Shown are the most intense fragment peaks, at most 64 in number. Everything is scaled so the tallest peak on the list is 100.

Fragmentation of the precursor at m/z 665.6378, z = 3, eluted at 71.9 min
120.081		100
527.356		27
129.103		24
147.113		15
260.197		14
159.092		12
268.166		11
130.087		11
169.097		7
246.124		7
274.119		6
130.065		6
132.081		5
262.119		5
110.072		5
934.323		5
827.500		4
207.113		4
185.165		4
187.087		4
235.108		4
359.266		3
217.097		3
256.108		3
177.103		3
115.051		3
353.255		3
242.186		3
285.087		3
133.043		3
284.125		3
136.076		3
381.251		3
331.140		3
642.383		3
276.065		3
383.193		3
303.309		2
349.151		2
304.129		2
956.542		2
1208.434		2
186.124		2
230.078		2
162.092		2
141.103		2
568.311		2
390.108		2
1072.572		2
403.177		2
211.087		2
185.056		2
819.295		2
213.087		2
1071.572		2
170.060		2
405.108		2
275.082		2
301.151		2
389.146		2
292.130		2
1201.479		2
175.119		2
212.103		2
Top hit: GGFSWDNC[Carbamidomethyl]DEGKDPAVIK
Probability correct: 99%
Chemical formula: C86H127N23O30S
Mass error: +3.8 ppm
Explained intensity: 83%
Protein match: Ganglioside GM2 activator (Gm2a, Q60648)
Position in protein: 32-49
Precursor neutral mass: 1993.892 Da
Cleavage: one end was not made by the enzyme
Order taken from the database: W5-C8, G11-K12, P14-A15
Fragment ions:
120.081		100 [immonium F]
527.356		27 [y5]
129.103		24 [y1-H2O]
147.113		15 [y1]
260.197		14 [y2]
159.092		12 [immonium W]
268.166		11 [internal-PAV]
130.087		11 [y1-NH3]
169.097		7 [internal-PA]
246.124		7 [internal-SW-CO]
274.119		6 [internal-SW]
130.065		6 [?]
132.081		5 [?]
262.119		5 [b3]
110.072		5 [?]
934.323		5 [?]
827.500		4 [y8]
207.113		4 [internal-FS-CO]
185.165		4 [?]
187.087		4 [?]
235.108		4 [internal-FS]
359.266		3 [y3]
217.097		3 [internal-FS-H2O]
256.108		3 [internal-SW-H2O]
177.103		3 [?]
115.051		3 [b2]
353.255		3 [?]
242.186		3 [y2-H2O]
285.087		3 [?]
133.043		3 [immonium C(cam)]
284.125		3 [internal-DPA]
136.076		3 [?]
381.251		3 [internal-PAVI]
331.140		3 [b4-H2O]
642.383		3 [y6]
276.065		3 [internal-C[Carbamidomethyl]D]
383.193		3 [internal-DPAV]
303.309		2 [?]
349.151		2 [b4]
304.129		2 [?]
956.542		2 [y9]
1208.434		2 [?]
186.124		2 [internal-GK]
230.078		2 [internal-DN]
162.092		2 [?]
141.103		2 [internal-PA-CO]
568.311		2 [?]
390.108		2 [internal-DNC[Carbamidomethyl]]
1072.572		2 [y10 M+1]
403.177		2 [?]
211.087		2 [?]
185.056		2 [?]
819.295		2 [?]
213.087		2 [internal-DP]
1071.572		2 [y10]
170.060		2 [?]
405.108		2 [internal-C[Carbamidomethyl]DE]
275.082		2 [internal-NC[Carbamidomethyl]]
301.151		2 [internal-GKD]
389.146		2 [internal-SWD]
292.130		2 [internal-GFS]
1201.479		2 [?]
175.119		2 [?]
212.103		2 [?]

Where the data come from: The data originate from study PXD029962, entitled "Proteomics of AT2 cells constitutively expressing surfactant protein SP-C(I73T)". Taxonomy: Mus musculus. Experimental condition: strain: C57BL/6J; material: isolated lung alveolar type 2 cells; genotype: Sftpc I73T knock-in with Emc3 deletion in AT2 cells (I73T/CreERT;Emc3 flox/flox). Cleaved with trypsin. Instrument = Q Exactive HF; fragmentation = HCD.